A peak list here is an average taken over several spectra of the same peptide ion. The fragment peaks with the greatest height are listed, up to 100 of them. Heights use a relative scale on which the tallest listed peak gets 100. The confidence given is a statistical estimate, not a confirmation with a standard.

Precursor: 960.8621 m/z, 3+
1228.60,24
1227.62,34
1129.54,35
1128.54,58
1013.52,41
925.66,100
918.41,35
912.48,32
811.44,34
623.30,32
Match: YITAQDIILPPSVEIVDTTQPIANLR
How sure: very likely
Mods: none; Formula: C130H214N32O41; Calculated mass: 2879.5644 Da; Matched intensity: 84%; Protein's organism: Zea mays; Order not fixed by the main ion series: Y1-I8, P10-I15, V16-D17, Q20-R26
Fragment matches:
811.44  y7
912.48  y8
918.41  b8
925.66  y17²⁺
1013.52  y9
1128.54  y10 or b10
1227.62  y11
1228.60  y11 iso1

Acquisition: Species sampled: Zea mays. Spectra were acquired by HCD fragmentation. MS2 resolution: low (0.5 m/z tolerance).